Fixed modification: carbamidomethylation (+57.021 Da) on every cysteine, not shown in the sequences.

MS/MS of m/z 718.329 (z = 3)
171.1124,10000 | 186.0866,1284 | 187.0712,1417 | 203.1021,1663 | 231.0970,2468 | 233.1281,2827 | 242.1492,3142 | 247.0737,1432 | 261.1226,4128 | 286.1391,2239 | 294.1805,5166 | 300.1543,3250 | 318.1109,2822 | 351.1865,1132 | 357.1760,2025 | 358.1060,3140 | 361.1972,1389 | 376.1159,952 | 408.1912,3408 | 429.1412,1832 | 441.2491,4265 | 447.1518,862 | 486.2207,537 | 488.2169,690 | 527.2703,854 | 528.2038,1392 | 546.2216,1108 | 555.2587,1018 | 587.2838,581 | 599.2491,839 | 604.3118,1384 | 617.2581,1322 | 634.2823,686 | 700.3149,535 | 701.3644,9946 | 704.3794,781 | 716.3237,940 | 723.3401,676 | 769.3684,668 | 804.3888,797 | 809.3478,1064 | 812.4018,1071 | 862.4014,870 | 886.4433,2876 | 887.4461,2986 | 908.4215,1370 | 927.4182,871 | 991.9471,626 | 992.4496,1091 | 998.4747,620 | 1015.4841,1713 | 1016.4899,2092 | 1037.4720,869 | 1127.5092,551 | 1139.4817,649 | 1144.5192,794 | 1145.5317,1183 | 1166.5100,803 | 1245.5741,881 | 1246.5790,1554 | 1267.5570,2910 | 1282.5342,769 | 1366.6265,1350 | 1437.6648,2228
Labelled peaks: -
Top candidate: none found

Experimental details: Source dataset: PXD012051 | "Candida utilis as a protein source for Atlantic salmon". The sample was taken from Salmo salar. The sample: material: blood plasma. Digestion enzyme: trypsin. What were the spectra measured on? Q Exactive.